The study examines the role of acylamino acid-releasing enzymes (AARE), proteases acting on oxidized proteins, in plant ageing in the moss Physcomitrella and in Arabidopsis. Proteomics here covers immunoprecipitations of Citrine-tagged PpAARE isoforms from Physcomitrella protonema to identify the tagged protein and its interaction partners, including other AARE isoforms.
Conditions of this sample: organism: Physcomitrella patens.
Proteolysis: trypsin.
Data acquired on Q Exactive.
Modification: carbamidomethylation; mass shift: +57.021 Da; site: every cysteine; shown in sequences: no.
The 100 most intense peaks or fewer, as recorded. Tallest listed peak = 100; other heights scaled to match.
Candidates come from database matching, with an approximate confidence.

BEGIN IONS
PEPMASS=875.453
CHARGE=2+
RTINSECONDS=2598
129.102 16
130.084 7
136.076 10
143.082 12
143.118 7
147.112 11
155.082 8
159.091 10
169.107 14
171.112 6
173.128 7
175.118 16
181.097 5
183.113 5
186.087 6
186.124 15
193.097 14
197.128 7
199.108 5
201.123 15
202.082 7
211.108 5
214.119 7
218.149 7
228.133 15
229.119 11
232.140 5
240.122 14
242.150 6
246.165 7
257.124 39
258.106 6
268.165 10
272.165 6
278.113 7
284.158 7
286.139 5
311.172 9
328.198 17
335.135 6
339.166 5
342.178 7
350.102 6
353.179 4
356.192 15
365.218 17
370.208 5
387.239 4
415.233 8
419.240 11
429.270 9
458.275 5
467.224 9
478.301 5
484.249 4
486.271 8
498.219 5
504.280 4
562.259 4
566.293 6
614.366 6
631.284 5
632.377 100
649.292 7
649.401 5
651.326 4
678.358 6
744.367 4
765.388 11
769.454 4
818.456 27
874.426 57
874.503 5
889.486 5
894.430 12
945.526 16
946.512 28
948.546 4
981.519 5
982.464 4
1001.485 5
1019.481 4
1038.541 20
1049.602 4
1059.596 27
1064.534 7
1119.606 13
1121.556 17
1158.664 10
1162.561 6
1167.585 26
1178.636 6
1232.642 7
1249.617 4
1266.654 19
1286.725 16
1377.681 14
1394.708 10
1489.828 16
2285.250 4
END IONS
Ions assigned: {"147.11": "y1+", "218.15": "y2+", "365.22": "y3+", "478.30": "y4+", "632.38": "y6+", "818.46": "y7+", "981.52": "y8+", "1038.54": "y9+", "1167.59": "y10+", "1266.65": "y11+", "1394.71": "y12+", "143.08": "b2+", "257.12": "b3+", "356.19": "b4+", "484.25": "b5+", "129.10": "y1-H2O+", "130.08": "y1-NH3+", "201.12": "y2-NH3+", "1249.62": "y11-NH3+", "1377.68": "y12-NH3+", "339.17": "b4-NH3+", "467.22": "b5-NH3+", "566.29": "b6-NH3+", "328.20": "a4+", "268.17": "int. PGL", "286.14": "int. VEG", "342.18": "int. NVQ", "415.23": "int. PGLF", "486.27": "int. PGLFA", "136.08": "Y immonium", "159.09": "W immonium"}
Possible peptides: {"AANVQVEGYWPGLFAK": "99%"}
Calculated monoisotopic mass: 1748.8886 Da
Intensity explained: 43%
Bonds covered: 13 of 15
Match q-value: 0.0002
Order not fixed by the main ion series: P11-G12
Further peaks fit a co-eluting peptide: SDM(+15.99)IGAVLGGSLNVPFR, charge 2, m/z 874.95; its peaks: y1+ 175.12, b3+ 350.10, y3+ 419.24, y8+ 889.49, y9+ 946.51, y10+ 1059.60, y11+ 1158.66, y13+ 1286.73